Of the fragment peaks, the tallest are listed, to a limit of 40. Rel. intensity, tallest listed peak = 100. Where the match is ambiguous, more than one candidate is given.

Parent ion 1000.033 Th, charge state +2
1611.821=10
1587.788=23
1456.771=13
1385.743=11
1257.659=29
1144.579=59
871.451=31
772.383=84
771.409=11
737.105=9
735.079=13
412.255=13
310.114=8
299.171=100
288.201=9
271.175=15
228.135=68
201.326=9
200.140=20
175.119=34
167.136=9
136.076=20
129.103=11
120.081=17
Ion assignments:
mz,ion
175.119,y1
288.201,y2
772.383,y6
871.451,y7
1144.579,y10
1257.659,y11
1385.743,y12
1456.771,y13
1587.788,y14
228.135,b2
299.171,b3
412.255,b4
200.140,a2
271.175,a3
Hits: {"NLALMAQITTAVPEEEIR": 0.99}
PTMs: none
Formula: C86H147N23O29S
Calculated monoisotopic mass: 1998.0456 Da
Matched intensity: 81%
Bond coverage: 11 of 17
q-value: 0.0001
From protein: DNA-directed RNA polymerase subunit beta (PF1564, Q8U0M3)
Protein positions: 479-496
Protein's organism: Pyrococcus furiosus
Precursor neutral mass: 1998.051 Da
Residues whose order the peaks leave open: N1-L2, T9-A11, P13-E16

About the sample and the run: organism=Pyrococcus furiosus. Experimental condition: material: His-tag affinity eluate from cell lysate; genotype: His-tagged rpoD (RNA polymerase subunit D); treatment: pulldown bait: His-tagged RNA polymerase; time: 12 hours growth; medium: half-strength SME with yeast extract, peptone, pyruvate; setting: 95 °C, anaerobic. The proteins had been digested by trypsin. The mass spectrometer used for acquisition was Q Exactive HF.